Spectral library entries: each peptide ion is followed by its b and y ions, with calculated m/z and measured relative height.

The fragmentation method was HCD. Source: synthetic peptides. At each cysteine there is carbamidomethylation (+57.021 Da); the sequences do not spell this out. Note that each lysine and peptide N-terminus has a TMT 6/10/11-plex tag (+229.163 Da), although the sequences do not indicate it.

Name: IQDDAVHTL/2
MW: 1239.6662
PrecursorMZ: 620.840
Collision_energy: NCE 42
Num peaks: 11
132.1019 3 y1
233.1496 9 y2
343.2543 27 b1
370.2085 10 y3
471.3128 13 b2
504.7692 1 b7++
555.2931 2 b8++
586.3398 20 b3
701.3668 100 b4
772.4039 84 b5
871.4723 31 b6

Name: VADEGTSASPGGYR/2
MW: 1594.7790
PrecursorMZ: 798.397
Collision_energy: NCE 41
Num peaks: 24
175.1190 72 y1
329.2386 80 b1
338.1823 8 y2
395.2037 9 y3
400.2757 33 b2
452.2252 6 y4
515.3027 100 b3
549.2780 51 y5
636.3100 17 y6
644.3453 25 b4
701.3668 21 b5
707.3471 12 y7
794.3792 14 y8
802.4144 17 b6
889.4465 23 b7
895.4268 5 y9
952.4483 36 y10
960.4836 14 b8
1047.5156 13 b9
1081.4908 57 y11
1196.5178 11 y12
1201.5898 1 b11
1258.6113 1 b12
1267.5549 24 y13

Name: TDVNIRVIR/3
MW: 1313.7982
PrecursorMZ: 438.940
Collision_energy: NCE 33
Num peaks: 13
175.1190 54 y1
288.2030 12 y2
328.7319 8 y5++
331.2179 4 b1
387.2714 27 y3
435.2876 100 y7++
446.2448 65 b2
464.7743 15 b6++
492.8011 4 y8++
514.3085 8 b7++
545.3132 12 b3
570.8505 8 b8++
659.3562 12 b4

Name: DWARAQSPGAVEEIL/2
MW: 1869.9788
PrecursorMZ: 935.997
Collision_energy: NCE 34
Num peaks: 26
132.1019 4 y1
245.1860 5 y2
345.1971 27 b1
503.2711 2 y4
522.7748 6 b7++
531.2765 2 b2
599.8120 9 b9++
602.3136 2 b3
635.3305 35 b10++
670.8621 14 y13++
684.8647 28 b11++
749.3860 73 b12++
758.4147 4 b4
813.9073 100 b13++
827.4509 3 y8
829.4518 2 b5
870.4493 18 b14++
957.5104 5 b6
1044.5424 6 b7
1198.6166 2 b9
1269.6538 6 b10
1340.7168 7 y13
1368.7222 4 b11
1497.7648 5 b12
1526.7961 5 y14
1626.8074 4 b13

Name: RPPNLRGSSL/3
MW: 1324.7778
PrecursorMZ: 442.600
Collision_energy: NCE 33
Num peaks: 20
132.1019 100 y1
193.6393 23 b1++
219.1339 63 y2
242.1657 2 b2++
306.1660 2 y3
316.6899 16 y6++
347.7135 16 b4++
386.2713 16 b1
404.2556 14 b5++
422.2378 7 y8++
470.7642 39 y9++
482.3061 5 b6++
510.8168 4 b7++
519.2885 18 y5
554.3329 4 b8++
597.8489 2 b9++
632.3726 18 y6
746.4155 9 y7
843.4683 9 y8
940.5211 14 y9

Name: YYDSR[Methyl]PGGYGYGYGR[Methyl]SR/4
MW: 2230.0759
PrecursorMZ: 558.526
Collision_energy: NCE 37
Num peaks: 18
175.1190 3 y1
262.1510 2 y2
393.2336 4 b1
435.2108 6 y12+++
436.7223 2 y7++
464.7399 5 b5++
520.9271 100 y14+++
546.7647 1 y9++
556.2969 3 b2
559.2693 9 y15+++
570.2878 1 b8++
575.2755 2 y10++
603.7861 5 y11++
613.6238 1 y16+++
652.3126 21 y12++
671.3238 28 b3
680.3302 5 b10++
790.3726 2 b12++

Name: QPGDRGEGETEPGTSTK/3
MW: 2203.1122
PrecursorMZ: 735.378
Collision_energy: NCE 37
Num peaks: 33
358.2288 100 b1
376.2757 37 y1
392.2192 8 b5++
410.2423 8 y6++
455.2816 2 b2
477.3234 29 y2
485.2512 7 b7++
512.3030 5 b3
513.7619 3 b8++
564.3555 33 y3
578.2832 15 b9++
627.3300 28 b4
628.8071 6 b10++
665.4031 19 y4
693.3284 19 b11++
722.4246 34 y5
741.8547 3 b12++
770.3655 7 b13++
783.4311 4 b5
789.4020 9 y13++
819.4774 75 y6
820.8893 2 b14++
840.4525 2 b6
923.9526 25 y16++
948.5200 5 y7
969.4951 3 b7
1026.5166 3 b8
1049.5676 7 y8
1155.5592 8 b9
1235.6317 3 y10
1256.6068 3 b10
1385.6494 11 b11
1421.6957 7 y12

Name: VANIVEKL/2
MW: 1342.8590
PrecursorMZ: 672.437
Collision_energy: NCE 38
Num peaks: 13
329.2386 100 b1
400.2757 47 b2
489.3598 48 y2
514.3187 57 b3
606.8895 37 b7++
618.4024 38 y3
627.4027 48 b4
717.4708 38 y4
726.4711 29 b5
830.5549 13 y5
855.5137 22 b6
944.5978 18 y6
1015.6349 40 y7

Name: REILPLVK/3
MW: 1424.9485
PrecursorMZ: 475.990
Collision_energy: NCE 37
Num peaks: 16
193.6393 4 b1++
258.1606 46 b2++
314.7026 27 b3++
343.2441 23 y4++
371.2447 38 b4++
376.2757 97 y1
386.2713 8 b1
419.7710 49 b5++
475.3441 100 y2
515.3139 6 b2
588.4282 40 y3
628.3979 15 b3
685.4810 66 y4
741.4821 24 b4
798.5651 4 y5
951.6189 10 b6

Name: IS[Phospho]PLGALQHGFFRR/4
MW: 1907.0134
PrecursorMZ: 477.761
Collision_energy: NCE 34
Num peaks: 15
175.1190 6 y1
341.6928 1 y5++
343.2543 2 b1
354.1982 2 y8+++
377.8772 1 y9+++
396.8843 3 y10+++
410.2223 7 y6++
474.2516 10 y7++
510.2526 6 b2
530.7936 12 y8++
566.3121 10 y9++
594.8229 100 y10++
607.3054 1 b3
651.3649 5 y11++
682.3784 1 y5

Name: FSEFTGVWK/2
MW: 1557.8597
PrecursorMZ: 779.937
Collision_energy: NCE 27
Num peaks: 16
376.2757 100 y1
377.2386 94 b1
464.2707 34 b2
562.3550 100 y2
593.3132 82 b3
661.4235 16 y3
718.4449 58 y4
740.3817 47 b4
819.4926 53 y5
841.4293 39 b5
898.4508 23 b6
966.5610 42 y6
997.5192 54 b7
1095.6036 15 y7
1182.6356 41 y8
1183.5985 38 b8

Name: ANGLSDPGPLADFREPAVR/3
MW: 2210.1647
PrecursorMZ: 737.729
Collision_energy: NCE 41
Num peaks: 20
175.1190 62 y1
274.1874 3 y2
301.2073 21 b1
364.2141 2 y6++
415.2502 14 b2
437.7483 80 y7++
442.2773 59 y4
472.2717 29 b3
571.3198 12 y5
585.3558 20 b4
635.8488 8 y11++
664.3595 4 y12++
672.3878 23 b5
712.8859 100 y13++
770.3994 6 y14++
787.4147 84 b6
874.4894 6 y7
941.4890 14 b8
989.5163 3 y8
1222.6630 7 b11

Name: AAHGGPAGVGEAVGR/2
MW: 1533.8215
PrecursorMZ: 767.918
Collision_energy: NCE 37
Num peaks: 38
175.1190 25 y1
232.1404 10 y2
301.2073 72 b1
331.2088 7 y3
372.2444 100 b2
396.2217 7 b7++
402.2459 46 y4
424.7325 37 b8++
474.2667 22 b9++
485.2592 1 y11++
502.7774 15 b10++
509.3033 57 b3
531.2885 4 y5
566.3248 28 b4
567.2987 49 b11++
582.2994 26 y13++
588.3100 15 y6
602.8173 49 b12++
617.8180 9 y14++
623.3463 28 b5
652.3514 9 b13++
680.8622 3 b14++
687.3784 5 y7
720.3990 3 b6
744.3999 14 y8
791.4362 11 b7
815.4370 4 y9
848.4576 11 b8
912.4897 24 y10
947.5260 9 b9
969.5112 33 y11
1004.5475 4 b10
1026.5327 88 y12
1133.5901 11 b11
1163.5916 33 y13
1204.6272 6 b12
1234.6287 20 y14
1360.7170 6 b14

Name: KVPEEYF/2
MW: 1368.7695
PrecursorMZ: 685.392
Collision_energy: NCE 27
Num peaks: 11
166.0863 6 y1
329.1496 9 y2
456.7996 38 b4++
521.3209 100 b5++
587.4281 16 b1
602.8525 77 b6++
684.2875 12 y5
686.4965 16 b2
783.3560 3 y6
912.5919 2 b4
1041.6345 4 b5